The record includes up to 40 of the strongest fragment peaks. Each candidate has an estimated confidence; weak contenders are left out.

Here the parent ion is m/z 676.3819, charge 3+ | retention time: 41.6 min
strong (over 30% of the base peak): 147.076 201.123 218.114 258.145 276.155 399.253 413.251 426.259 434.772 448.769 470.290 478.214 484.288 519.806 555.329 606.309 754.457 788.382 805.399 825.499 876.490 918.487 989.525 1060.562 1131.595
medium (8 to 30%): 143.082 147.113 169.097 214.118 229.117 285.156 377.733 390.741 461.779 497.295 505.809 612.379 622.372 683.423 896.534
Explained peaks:
m/z 147.113: y1
m/z 276.155: y2
m/z 478.214: y4
m/z 606.309: y5
m/z 805.399: y7
m/z 918.487: y8
m/z 989.525: y9
m/z 1060.562: y10
m/z 1131.595: y11
m/z 484.288: b4
m/z 612.379: b5
m/z 683.423: b6
m/z 754.457: b7
m/z 377.733: b7^2
m/z 825.499: b8
m/z 413.251: b8^2
m/z 896.534: b9
m/z 448.769: b9^2
m/z 519.806: b11^2
m/z 555.329: b12^2
m/z 876.490: b18^2
m/z 258.145: y2-H2O
m/z 788.382: y7-NH3
m/z 143.082: AA internal
m/z 214.118: AAA internal
m/z 285.156: AAAA internal
Top candidate: LRVDKAAAAAAALQAKSDEK
Confidence in the match: confident, 99%
Mods: none
Monoisotopic mass: 2026.1171 Da
Intensity explained: 68%
Cleavages seen: 14 of 19
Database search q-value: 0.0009
Protein: Large ribosomal subunit protein uL4 (RPL4, P36578)
Neutral mass: 2026.124 Da

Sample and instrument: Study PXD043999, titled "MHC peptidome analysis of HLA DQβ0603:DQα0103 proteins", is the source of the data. The material is from Homo sapiens. The peptides were analyzed without enzymatic digestion. Acquisition details: instrument Q Exactive, fragmentation HCD.